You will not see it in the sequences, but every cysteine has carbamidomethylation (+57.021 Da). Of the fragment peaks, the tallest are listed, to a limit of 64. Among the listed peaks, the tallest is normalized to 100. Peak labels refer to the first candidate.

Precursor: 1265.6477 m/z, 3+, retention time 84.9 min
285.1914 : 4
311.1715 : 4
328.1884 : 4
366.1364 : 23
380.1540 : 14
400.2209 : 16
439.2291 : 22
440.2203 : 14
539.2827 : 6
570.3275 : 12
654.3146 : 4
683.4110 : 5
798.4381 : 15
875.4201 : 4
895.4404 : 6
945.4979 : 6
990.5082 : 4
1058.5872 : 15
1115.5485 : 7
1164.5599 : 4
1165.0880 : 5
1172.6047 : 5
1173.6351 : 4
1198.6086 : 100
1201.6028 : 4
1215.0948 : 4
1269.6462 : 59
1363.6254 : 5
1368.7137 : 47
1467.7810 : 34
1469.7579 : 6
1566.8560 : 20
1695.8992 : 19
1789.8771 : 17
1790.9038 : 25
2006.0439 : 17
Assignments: 285.1914 -> b3, 311.1715 -> internal PNV, 328.1884 -> internal VEV, 400.2209 -> b4, 439.2291 -> y3, 440.2203 -> b5-NH3, 539.2827 -> internal PNVEV, 570.3275 -> b6, 683.4110 -> b7, 798.4381 -> b8, 895.4404 -> b16++, 945.4979 -> b9, 1058.5872 -> b10, 1164.5599 -> b21++, 1198.6086 -> y10, 1269.6462 -> y11, 1368.7137 -> y12, 1467.7810 -> y13, 1566.8560 -> y14, 1695.8992 -> y15, 1789.8771 -> b16, 2006.0439 -> y18
Proposed sequence: KGVDGIIDFINKDCVDPNVEVVVAPSAIYLDYTR, 90%
Chemical formula: C170H268N42O54S
Calculated mass: 3793.9237 Da
Precursor error: -0.6 ppm
Intensity explained: 79%
Species: Dreissena polymorpha
Precursor neutral mass: 3793.921 Da
Stretches of unproven order: K1-V3, G5-I6, N11-D16, P17-V19, P25-D31, Y32-R34

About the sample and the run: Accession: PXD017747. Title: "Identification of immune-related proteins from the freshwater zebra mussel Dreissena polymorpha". Biological source: Dreissena polymorpha. Proteins were proteolysed with trypsin. Source instrument: Q Exactive HF.